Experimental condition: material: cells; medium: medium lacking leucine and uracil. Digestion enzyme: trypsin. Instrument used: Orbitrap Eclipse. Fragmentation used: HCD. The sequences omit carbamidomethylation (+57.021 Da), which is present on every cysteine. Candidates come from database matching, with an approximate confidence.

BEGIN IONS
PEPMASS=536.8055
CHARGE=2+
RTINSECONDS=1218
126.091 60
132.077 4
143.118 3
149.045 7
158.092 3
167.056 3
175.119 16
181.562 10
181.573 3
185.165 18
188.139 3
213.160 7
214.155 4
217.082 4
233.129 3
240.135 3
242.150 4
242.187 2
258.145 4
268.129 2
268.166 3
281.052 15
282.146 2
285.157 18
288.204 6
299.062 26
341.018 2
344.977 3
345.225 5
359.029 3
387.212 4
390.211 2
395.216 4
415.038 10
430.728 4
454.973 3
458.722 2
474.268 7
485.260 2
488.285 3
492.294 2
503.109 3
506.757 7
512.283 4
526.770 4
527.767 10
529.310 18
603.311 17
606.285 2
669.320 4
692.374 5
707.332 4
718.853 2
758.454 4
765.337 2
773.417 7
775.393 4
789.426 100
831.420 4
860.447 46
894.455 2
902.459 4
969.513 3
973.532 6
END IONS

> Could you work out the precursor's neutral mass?
By the relation M = (m/z − 1.00728) × 2, M is 1071.596 Da.

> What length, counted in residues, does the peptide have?
A total of 8 residues.

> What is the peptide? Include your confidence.
VLSK[Acetyl]EEK[Acetyl]R
Confidence in the match: highly likely, 90%
Other contenders: none found

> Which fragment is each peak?
126.09 → K(ac)-17 immonium
143.12 → K(ac) immonium
158.09 → y1-17
175.12 → y1
185.17 → a2
213.16 → b2
345.23 → y2
387.21 → y5^2+
430.73 → y6^2+
474.27 → y3
603.31 → y4
773.42 → y5
860.45 → y6
973.53 → y7